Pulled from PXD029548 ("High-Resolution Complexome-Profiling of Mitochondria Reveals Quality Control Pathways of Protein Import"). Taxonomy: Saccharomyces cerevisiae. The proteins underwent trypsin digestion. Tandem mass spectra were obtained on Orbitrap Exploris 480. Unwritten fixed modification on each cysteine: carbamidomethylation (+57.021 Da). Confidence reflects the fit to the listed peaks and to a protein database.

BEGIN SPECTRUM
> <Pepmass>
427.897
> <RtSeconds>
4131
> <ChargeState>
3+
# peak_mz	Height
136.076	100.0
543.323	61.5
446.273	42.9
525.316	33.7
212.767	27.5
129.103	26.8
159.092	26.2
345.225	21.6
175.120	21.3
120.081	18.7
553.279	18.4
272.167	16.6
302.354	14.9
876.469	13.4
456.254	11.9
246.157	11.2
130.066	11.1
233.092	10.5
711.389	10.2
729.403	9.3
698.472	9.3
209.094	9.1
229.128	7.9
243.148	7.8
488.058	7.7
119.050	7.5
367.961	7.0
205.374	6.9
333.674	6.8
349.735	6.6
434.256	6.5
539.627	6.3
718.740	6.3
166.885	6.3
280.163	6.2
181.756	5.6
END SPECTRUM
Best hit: YNKFWPTVAR
Probability: 99%
Modified residues: none; Chemical formula: C62H88N16O14; Cleavages seen: 7 of 9; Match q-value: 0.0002; Protein match: Glycine dehydrogenase (decarboxylating), mitochondrial (GCV2, P49095); Taxon: Saccharomyces cerevisiae
Annotated peaks: 120.08 (immonium F), 136.08 (immonium Y), 159.09 (immonium W), 175.12 (y1), 229.13 (y2-NH3), 246.16 (y2), 272.17 (y5++), 345.23 (y3), 446.27 (y4), 525.32 (y5-H2O), 543.32 (y5), 553.28 (b4), 711.39 (y6-H2O), 729.40 (y6), 876.47 (y7)